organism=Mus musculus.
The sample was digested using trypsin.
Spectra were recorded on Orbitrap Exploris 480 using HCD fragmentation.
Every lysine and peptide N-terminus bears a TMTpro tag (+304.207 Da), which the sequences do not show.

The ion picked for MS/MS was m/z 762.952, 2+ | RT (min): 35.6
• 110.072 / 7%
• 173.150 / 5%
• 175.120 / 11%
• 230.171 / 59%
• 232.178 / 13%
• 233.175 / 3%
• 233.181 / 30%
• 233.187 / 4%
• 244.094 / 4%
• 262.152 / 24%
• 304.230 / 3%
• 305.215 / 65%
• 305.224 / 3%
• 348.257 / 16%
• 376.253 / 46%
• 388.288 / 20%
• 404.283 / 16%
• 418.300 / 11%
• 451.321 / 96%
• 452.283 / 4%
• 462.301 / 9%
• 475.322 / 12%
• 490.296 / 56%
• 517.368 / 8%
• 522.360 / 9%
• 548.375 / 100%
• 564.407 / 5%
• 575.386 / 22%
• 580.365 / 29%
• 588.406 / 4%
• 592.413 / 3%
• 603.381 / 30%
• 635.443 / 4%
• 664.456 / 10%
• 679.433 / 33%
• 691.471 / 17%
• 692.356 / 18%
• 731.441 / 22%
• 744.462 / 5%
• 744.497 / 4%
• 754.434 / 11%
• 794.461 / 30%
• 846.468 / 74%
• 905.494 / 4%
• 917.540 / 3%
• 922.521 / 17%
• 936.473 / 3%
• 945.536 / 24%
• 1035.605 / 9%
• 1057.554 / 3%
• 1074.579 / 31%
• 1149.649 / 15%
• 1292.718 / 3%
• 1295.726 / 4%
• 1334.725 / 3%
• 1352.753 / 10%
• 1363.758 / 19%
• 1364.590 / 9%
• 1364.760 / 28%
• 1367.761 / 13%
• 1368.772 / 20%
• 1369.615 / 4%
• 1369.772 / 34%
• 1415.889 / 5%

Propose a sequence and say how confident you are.
ANIQDVEK (prob. 99%)

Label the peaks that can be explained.
y1 = 451.32, y2 = 580.37, y3 = 679.43, y4 = 794.46, y5 = 922.52, y6 = 1035.61, y7 = 1149.65, b1 = 376.25, b2 = 490.30, b3 = 603.38, b4 = 731.44, b5 = 846.47, b6 = 945.54, b7 = 1074.58, y5-NH3 = 905.49, b7-NH3 = 1057.55, a1 = 348.26, a2 = 462.30, a3 = 575.39, a6 = 917.54, precursor-NH3++ = 754.43, internal-QD = 244.09, intact tag = 305.22